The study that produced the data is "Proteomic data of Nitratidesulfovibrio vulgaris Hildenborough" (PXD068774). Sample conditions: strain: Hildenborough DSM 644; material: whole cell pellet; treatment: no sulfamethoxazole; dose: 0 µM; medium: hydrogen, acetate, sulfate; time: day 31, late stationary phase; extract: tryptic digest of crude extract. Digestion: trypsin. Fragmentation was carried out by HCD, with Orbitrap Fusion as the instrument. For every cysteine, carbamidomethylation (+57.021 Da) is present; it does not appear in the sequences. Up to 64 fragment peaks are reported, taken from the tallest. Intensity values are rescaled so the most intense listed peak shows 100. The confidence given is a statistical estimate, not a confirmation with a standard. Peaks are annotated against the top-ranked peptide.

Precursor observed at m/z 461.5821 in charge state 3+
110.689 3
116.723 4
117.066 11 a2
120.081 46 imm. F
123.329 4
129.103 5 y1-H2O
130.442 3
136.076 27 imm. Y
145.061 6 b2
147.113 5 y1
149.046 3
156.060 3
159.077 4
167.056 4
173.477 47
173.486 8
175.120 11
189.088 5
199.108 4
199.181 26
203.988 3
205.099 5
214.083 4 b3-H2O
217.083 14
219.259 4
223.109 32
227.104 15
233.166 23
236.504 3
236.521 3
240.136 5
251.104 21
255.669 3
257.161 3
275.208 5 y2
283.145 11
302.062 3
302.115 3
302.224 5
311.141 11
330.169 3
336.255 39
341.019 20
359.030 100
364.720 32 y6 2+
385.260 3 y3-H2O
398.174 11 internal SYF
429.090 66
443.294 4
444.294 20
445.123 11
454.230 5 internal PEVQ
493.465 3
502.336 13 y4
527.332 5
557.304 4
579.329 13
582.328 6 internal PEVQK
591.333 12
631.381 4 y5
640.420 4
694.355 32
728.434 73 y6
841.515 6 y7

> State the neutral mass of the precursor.
Multiplying (m/z − 1.00728) by 3 gives a neutral mass of 1381.724 Da.

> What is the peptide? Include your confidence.
GSSYFIPEVQKK
Certainty: near certain, 99%

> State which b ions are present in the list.
b2.

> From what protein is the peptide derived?
Uncharacterized protein (DVU_0133, Q72FT0), residues 54 to 65.

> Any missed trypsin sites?
Missed after K11; count 1.